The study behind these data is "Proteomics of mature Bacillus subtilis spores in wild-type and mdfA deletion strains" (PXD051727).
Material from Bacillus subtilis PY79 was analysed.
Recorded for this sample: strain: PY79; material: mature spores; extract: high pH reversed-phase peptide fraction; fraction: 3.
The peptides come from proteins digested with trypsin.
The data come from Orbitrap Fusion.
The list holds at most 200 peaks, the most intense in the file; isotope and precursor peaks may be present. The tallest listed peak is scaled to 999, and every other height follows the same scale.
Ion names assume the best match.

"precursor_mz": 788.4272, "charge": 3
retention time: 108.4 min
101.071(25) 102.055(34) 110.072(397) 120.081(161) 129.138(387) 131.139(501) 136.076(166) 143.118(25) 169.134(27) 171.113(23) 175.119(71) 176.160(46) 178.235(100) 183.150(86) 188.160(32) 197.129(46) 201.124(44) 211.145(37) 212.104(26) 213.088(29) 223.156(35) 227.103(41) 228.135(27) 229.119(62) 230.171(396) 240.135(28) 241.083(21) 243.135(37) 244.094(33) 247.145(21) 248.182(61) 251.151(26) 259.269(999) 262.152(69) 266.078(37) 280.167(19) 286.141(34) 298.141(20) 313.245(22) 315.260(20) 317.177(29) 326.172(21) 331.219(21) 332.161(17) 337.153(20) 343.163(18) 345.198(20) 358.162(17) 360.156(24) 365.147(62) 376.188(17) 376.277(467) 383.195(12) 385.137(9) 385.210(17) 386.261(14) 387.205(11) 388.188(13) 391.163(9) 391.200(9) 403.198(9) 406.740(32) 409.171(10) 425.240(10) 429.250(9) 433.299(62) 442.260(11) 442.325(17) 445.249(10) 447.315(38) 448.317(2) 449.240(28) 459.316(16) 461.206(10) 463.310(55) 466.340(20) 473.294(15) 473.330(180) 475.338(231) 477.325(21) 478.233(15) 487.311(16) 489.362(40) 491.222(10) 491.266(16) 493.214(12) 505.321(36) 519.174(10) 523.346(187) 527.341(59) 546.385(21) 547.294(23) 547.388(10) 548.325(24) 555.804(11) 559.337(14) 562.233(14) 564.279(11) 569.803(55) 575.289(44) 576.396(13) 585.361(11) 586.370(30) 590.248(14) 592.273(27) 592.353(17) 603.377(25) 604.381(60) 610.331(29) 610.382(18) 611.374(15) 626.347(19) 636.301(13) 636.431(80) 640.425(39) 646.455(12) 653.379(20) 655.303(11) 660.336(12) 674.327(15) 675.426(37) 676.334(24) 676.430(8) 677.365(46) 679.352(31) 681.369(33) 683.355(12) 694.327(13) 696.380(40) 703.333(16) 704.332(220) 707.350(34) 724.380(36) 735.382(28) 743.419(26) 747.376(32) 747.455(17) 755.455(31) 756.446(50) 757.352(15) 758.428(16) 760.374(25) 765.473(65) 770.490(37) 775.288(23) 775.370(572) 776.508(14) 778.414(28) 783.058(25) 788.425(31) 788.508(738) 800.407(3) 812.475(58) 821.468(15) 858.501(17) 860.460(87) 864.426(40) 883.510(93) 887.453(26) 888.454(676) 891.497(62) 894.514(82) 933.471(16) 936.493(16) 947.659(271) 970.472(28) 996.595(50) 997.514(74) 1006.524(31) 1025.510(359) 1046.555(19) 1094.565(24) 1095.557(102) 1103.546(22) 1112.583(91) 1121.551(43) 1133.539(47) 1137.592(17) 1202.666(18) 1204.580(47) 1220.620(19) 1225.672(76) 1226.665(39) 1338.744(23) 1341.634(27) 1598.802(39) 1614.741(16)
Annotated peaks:
ion	m/z
b6	888.454
b5	775.370
reporter ion	131.139
y1	376.277
Imm-H	110.072
cleaved tag	230.171
reporter ion	129.138
b7	1025.510
b4	704.332
y2	523.346
Imm-F	120.081
y6-NH3	1095.557
y6	1112.583
a6	860.460
y5	894.514
y3	636.431
y7	1225.672
a7	997.514
y4	765.473
b8++	569.803
b3	575.289
b12++	864.426
b11	1598.802
int. EI	243.135
int. IH-CO	223.156
Imm-E	102.055
a5	747.376
p+++	788.425
b10++	735.382
int. IH	251.151
a4	676.334
y8	1338.744
a3	547.294
b9++	626.347
int. LW[Dioxidation]	332.161
y11-H2O++	821.468
b5-H2O	757.352
int. LW[Dioxidation]EE	590.248
int. LW[Dioxidation]E	461.206
int. LLW[Dioxidation]	445.249
Putative peptide: [TMT6plex]-SEEEAIHLLW[Dioxidation]EEIFK[TMT6plex] (confidence 90%)
PTMs: a TMT 6/10/11-plex tag on the N-terminus, dioxidation on W10 and a TMT 6/10/11-plex tag on K15
Molecular formula: C103[13C]8H169N21[15N]2O33
Theoretical neutral mass: 2362.2462 Da
Mass error: +5.7 ppm
Explained intensity: 46%
Cleavages seen: 12 of 14
Protein's organism: Bacillus subtilis
Observed mass: 2362.260 Da